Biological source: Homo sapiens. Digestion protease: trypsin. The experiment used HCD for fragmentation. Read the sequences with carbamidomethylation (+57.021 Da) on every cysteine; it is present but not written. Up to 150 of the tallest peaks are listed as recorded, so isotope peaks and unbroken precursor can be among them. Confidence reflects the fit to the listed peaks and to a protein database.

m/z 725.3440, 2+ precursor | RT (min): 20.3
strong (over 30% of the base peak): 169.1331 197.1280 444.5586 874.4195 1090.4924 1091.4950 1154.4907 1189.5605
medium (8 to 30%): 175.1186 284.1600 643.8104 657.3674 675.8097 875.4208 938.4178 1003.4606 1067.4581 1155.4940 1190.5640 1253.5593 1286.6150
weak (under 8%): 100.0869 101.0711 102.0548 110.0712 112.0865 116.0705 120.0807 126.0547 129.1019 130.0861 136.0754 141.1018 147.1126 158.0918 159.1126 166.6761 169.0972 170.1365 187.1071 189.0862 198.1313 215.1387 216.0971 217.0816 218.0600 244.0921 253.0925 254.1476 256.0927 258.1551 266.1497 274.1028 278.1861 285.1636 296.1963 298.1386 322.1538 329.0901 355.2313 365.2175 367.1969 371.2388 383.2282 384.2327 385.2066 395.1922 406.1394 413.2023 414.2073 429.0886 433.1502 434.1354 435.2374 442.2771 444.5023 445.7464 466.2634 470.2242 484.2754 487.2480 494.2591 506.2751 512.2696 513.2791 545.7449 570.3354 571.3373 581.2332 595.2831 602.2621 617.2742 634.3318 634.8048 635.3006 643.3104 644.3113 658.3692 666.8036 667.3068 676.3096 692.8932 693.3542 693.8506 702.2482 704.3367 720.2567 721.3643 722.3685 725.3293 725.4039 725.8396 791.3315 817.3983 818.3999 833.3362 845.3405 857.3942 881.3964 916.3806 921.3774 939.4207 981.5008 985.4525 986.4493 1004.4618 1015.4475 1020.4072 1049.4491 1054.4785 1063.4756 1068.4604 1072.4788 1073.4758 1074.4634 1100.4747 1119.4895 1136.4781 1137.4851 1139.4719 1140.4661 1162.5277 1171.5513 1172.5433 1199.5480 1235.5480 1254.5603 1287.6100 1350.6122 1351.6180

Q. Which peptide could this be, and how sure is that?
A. VPVSEGCSQALM(+15.99)R (near certain, 99%)

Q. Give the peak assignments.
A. Q immonium = 101.07, E immonium = 102.05, R-NH3 immonium = 112.09, y1-NH3 = 158.09, internal-VS-CO = 159.11, internal-VS-H2O = 169.10, a2 = 169.13, a2 M+1 = 170.14, y1 = 175.12, internal-VS = 187.11, internal-SE-CO = 189.09, b2 = 197.13, b2 M+1 = 198.13, internal-SQ = 216.10, internal-SE = 217.08, internal-GC = 218.06, internal-SEG-H2O = 256.09, y2-CH4SO = 258.16, internal-PVS-H2O = 266.15, internal-SEG = 274.10, b3-H2O = 278.19, internal-PVS = 284.16, internal-PVS M+1 = 285.16, b3 = 296.20, y2 = 322.15, a4 = 355.23, b4-H2O = 365.22, y3-CH4SO = 371.24, b4 = 383.23, b4 M+1 = 384.23, internal-PVSE = 413.20, internal-PVSE M+1 = 414.21, internal-GCSQ = 433.15, internal-SEGC = 434.14, y3 = 435.24, y4-CH4SO = 442.28, internal-PVSEG = 470.22, a5 = 484.28, b5-H2O = 494.26, y4 = 506.28, b5 = 512.27, y5-CH4SO = 570.34, y5-CH4SO M+1 = 571.34, y5 = 634.33, y12-CH4SO++ = 643.81, y12-CH4SO++ M+1 = 644.31, y6-CH4SO = 657.37, y6-CH4SO M+1 = 658.37, y12-H2O++ = 666.80, y12-H2O++ M+1 = 667.31, y12++ = 675.81, y12++ M+1 = 676.31, y6-NH3 = 704.34, y6 = 721.36, y6 M+1 = 722.37, y7-CH4SO = 817.40, y7-CH4SO M+1 = 818.40, y8-CH4SO = 874.42, y8-CH4SO M+1 = 875.42, y7 = 881.40, y8 = 938.42, y8 M+1 = 939.42, y9-CH4SO = 1003.46, y9-CH4SO M+1 = 1004.46, b10 = 1015.45, y9-H2O = 1049.45, y9 = 1067.46, y9 M+1 = 1068.46, y10-CH4SO = 1090.49, y10-CH4SO M+1 = 1091.50, y10-H2O = 1136.48, y10-H2O M+1 = 1137.49, y10 = 1154.49, y10 M+1 = 1155.49, y11-CH4SO = 1189.56, y11-CH4SO M+1 = 1190.56, y11-H2O = 1235.55, y11 = 1253.56, y11 M+1 = 1254.56, y12-CH4SO = 1286.62, y12-CH4SO M+1 = 1287.61, y12 = 1350.61, y12 M+1 = 1351.62

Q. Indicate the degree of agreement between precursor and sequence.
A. Calculation gives m/z 725.3449, hence an error of -1.2 ppm.

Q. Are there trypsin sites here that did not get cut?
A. None were missed.

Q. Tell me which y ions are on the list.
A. y1, y2, y3, y4, y5, y6, y7, y8, y9, y10, y11 and y12.